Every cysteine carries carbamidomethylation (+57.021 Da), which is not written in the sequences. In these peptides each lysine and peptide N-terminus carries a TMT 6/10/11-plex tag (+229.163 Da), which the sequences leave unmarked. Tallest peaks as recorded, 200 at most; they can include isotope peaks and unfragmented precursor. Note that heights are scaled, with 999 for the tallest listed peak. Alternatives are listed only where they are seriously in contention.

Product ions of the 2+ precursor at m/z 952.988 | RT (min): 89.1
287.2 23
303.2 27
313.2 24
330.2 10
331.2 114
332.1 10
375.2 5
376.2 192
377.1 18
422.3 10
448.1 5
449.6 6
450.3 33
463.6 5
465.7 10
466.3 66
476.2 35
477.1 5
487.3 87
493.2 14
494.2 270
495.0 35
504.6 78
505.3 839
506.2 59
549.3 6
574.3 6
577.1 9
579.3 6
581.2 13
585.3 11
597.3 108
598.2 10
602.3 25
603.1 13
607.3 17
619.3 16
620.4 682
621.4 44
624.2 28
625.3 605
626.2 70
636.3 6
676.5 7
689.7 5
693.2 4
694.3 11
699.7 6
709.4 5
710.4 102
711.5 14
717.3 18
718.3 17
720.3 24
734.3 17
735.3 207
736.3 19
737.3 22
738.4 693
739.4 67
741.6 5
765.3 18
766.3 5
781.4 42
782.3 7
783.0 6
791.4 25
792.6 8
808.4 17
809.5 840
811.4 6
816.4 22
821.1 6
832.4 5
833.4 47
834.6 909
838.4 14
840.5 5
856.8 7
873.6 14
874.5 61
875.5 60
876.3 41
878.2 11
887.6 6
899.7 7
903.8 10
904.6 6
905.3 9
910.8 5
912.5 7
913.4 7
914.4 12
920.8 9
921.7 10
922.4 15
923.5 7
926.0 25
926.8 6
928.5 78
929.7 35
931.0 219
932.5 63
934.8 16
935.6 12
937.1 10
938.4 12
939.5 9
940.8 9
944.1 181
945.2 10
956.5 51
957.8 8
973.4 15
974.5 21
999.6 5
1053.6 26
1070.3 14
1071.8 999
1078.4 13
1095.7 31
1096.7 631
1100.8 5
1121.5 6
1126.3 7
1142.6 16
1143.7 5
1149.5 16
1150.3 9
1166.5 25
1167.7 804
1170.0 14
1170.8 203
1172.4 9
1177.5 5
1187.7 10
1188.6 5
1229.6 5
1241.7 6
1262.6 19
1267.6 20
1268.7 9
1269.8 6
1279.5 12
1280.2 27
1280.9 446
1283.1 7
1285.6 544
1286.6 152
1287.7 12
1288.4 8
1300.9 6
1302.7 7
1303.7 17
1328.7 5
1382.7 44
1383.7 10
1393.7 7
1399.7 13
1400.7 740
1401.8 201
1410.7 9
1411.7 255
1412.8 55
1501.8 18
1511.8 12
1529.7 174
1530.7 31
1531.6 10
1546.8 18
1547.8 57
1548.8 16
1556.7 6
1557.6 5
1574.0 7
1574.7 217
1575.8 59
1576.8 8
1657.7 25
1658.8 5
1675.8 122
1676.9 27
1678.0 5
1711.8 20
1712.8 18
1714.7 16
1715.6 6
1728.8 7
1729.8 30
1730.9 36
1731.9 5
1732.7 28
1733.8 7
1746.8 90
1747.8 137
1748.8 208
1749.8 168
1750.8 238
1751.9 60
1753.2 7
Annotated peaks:
ion	m/z
y1 +K	376.2
y2 +E	505.3
y3 +D	620.4
y4 +N[Deamidated]	735.3
y5 +V	834.6
y7 +FD	1096.7
y8 +A	1167.7
y9 +L	1280.9
y10 +M	1411.7
y11 +Y	1574.7
b1 +T	331.2
b2 +Y	494.2
b3 +M	625.3
b4 +L	738.4
b5 +A	809.5
b6 +F	956.5
b7 +D	1071.8
b8 +V	1170.8
b9 +N[Deamidated]	1285.6
b10 +D	1400.7
b11 +E	1529.7
y2-H2O	487.3
y3-H2O	602.3
y5-H2O	816.4
y6-NH3	932.5
b2-H2O	476.2
b4-H2O	720.3
b5-H2O	791.4
b7-H2O	1053.6
b9-H2O	1267.6
b10-H2O	1382.7
a1	303.2
a2	466.3
a3	597.3
a4	710.4
a5	781.4
a6	928.5
parent-H2O++	944.1
y1 isotope	377.1
b2-H2O isotope	477.1
y2 isotope	506.2
y3-H2O isotope	603.1
y3 isotope	621.4
b3 isotope	626.2
y4 isotope	736.3
b4 isotope	739.4
b5-H2O isotope	792.6
b9 isotope	1286.6
b10-H2O isotope	1383.7
b10 isotope	1401.8
y10 isotope	1412.8
b11 isotope	1530.7
y11 isotope	1575.8
Rank 1: TYMLAFDVN[Deamidated]DEK - 99%
Monoisotopic mass: 1903.9643 Da
Share of listed intensity explained: 79%
Cleavages seen: 11 of 11
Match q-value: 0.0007
Precursor neutral mass: 1903.961 Da

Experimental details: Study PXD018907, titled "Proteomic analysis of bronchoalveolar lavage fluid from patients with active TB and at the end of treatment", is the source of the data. The sample was taken from Homo sapiens. Sample details: material: bronchoalveolar lavage fluid supernatant; mixed groups: active TB pretreatment and end of treatment in one TMT set; extract: albumin and IgG depleted, C18 StageTip fractionated peptides; fraction: fraction 5. Cleaved with trypsin. Instrument used: Orbitrap Fusion Lumos. Fragmentation used: CID. Fragment masses are of low resolution, good to about 0.5 m/z.